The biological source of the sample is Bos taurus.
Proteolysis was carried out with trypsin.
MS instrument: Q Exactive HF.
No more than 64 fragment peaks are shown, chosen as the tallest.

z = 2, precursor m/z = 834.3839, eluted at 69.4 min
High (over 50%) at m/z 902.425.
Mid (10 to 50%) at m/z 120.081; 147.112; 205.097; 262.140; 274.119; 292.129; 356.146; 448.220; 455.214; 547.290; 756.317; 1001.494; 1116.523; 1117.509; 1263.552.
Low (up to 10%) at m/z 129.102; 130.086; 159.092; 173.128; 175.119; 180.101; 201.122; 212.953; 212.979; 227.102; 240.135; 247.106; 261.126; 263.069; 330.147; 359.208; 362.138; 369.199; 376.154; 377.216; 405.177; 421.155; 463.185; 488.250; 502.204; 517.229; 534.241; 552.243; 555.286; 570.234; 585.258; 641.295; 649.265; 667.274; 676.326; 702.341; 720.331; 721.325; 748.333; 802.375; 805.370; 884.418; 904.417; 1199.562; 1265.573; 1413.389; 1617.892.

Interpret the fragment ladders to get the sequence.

The neutral mass calculated from the precursor m/z 834.3839 and charge 2+ is 1666.753 Da.

From the C-terminus, the y series, with water plus one proton (19.018) as its origin:
y1 147.112: +128.094 = K
y2 262.140: +115.028 = D
y3 448.220: +186.080 = W
y4 547.290: +99.070 = V
y5 676.326: +129.036 = E
y6 805.370: +129.044 = E
y7 902.425: +97.055 = P
y8 1001.494: +99.069 = V
y9 1116.523: +115.029 = D
y10 1263.552: +147.029 = M(+15.99)
What remains between the final y ion and the whole peptide (MH+)? 404.21 = an unassigned stretch

b ions read from the N-terminal end; the starting point is a proton (1.007):
b2 205.097: +204.090 = a gap (could be F + G, in either order)
b3 292.129: +87.032 = S
b5 552.243: +260.114 = a gap (could be L/I + M(+15.99), or P + Y, in either order)
b6 667.274: +115.031 = D

b 292.129 plus y 1263.552 differs from the neutral mass plus two protons by 113.09 = L/I

Sequence with mass gaps: [204.090 Da]SLM(+15.99)DVPEEVWDK. Any L could be I.

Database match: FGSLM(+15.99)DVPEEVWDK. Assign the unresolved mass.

Gap 204.090 -> FG (204.090)
Calculated mass 1666.755 Da; observed 1666.753 Da.

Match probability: 0.99
Peak annotations: 147.112 [y1 +K] | 262.140 [y2 +D] | 448.220 [y3 +W] | 547.290 [y4 +V] | 676.326 [y5 +E] | 805.370 [y6 +E] | 902.425 [y7 +P] | 1001.494 [y8 +V] | 1116.523 [y9 +D] | 1263.552 [y10 +M(+15.99)] | 205.097 [b2 +FG] | 292.129 [b3 +S] | 552.243 [b5 +LM(+15.99)] | 667.274 [b6 +D] | 129.102 [y1-H2O] | 130.086 [y1-NH3] | 884.418 [y7-H2O] | 1199.562 [y10-CH4SO] | 274.119 [b3-H2O] | 488.250 [b5-CH4SO] | 534.241 [b5-H2O] | 649.265 [b6-H2O] | 702.341 [b7-CH4SO] | 748.333 [b7-H2O] | 173.128 [int(SL-CO)] | 201.122 [int(SL)] | 227.102 [int(PE)] | 261.126 [int(LM(+15.99))] | 263.069 [int(M(+15.99)D)] | 356.146 [int(PEE)] | 362.138 [int(M(+15.99)DV)] | 376.154 [int(LM(+15.99)D)] | 405.177 [int(GSLM(+15.99))] | 455.214 [int(VPEE)] | 463.185 [int(SLM(+15.99)D)] | 641.295 [int(PEEVW)] | 756.317 [int(PEEVWD)] | 120.081 [imm. F] | 159.092 [imm. W]